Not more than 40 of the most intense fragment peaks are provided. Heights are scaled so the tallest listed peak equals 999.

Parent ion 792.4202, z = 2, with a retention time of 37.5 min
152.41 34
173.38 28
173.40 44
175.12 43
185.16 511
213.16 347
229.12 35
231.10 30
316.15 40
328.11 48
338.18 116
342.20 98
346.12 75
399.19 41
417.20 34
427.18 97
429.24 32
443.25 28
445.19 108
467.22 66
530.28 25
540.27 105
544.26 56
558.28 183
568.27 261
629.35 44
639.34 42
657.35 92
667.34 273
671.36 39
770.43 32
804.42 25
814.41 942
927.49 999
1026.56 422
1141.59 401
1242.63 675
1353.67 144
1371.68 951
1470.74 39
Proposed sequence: LVETDVIFVTEYR (very strong, 99%)
Mods: none
Chemical formula: C73H114N16O23
Precursor error: +1.0 ppm
Bonds covered: 12 of 12
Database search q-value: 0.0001
From protein: Large ribosomal subunit protein uL10 (rplJ, A0A0D8FWM3)
Location: 20-32
Assignments: 175.12: y(1), 185.16: a(2), 213.16: b(2), 229.12: int VE, 231.10: int ET, 316.15: int TDV, 328.11: int ETD-18, 338.18: y(2), 342.20: b(3), 346.12: int ETD, 429.24: int TDVI, 443.25: b(4), 445.19: int VETD, 467.22: y(3), 530.28: a(5), 540.27: b(5)-18, 558.28: b(5), 568.27: y(4), 629.35: a(6), 639.34: b(6)-18, 657.35: b(6), 667.34: y(5), 770.43: b(7), 814.41: y(6), 927.49: y(7), 1026.56: y(8), 1141.59: y(9), 1242.63: y(10), 1353.67: y(11)-18, 1371.68: y(11), 1470.74: y(12)

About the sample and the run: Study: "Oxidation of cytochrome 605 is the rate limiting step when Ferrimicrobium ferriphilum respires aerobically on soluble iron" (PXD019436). Species of origin: Ferrimicrobium acidiphilum DSM 19497. Recorded for this sample: run type: fraction series; strain: DSM 19497; material: cells; fraction: basic reverse phase fraction 10. The peptides come from proteins digested with trypsin. Fragmentation: HCD; instrument: Orbitrap Fusion.